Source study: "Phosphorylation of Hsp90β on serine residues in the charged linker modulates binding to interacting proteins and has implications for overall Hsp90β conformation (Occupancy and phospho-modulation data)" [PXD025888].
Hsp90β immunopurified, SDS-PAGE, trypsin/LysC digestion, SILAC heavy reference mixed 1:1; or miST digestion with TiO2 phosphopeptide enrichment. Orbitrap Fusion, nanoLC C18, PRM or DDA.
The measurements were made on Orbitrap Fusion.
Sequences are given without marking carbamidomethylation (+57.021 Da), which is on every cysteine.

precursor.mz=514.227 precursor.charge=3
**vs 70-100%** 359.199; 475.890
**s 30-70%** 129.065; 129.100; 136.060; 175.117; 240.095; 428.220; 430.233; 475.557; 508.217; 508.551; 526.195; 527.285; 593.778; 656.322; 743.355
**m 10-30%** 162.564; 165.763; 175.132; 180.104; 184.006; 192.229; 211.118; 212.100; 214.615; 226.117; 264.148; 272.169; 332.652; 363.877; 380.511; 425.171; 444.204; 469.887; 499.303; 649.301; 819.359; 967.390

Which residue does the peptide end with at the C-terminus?
R, arginine.

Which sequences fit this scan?
QQADKESEVS[Phospho]PSR
Match confidence: high
Could also be: n/a

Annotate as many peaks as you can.
175.117	y_1
180.104	y_3 2+
214.615	y_4-H3PO4 2+
240.095	b_2-NH3
264.148	y_5-H3PO4 2+
359.199	y_3
425.171	b_4-H2O
428.220	y_4-H3PO4
444.204	internal-ADKE
508.217	p-H2O 3+
508.551	p-NH3 3+
526.195	y_4
527.285	y_5-H3PO4
593.778	y_11-H3PO4 2+
656.322	y_6-H3PO4
743.355	y_7-H3PO4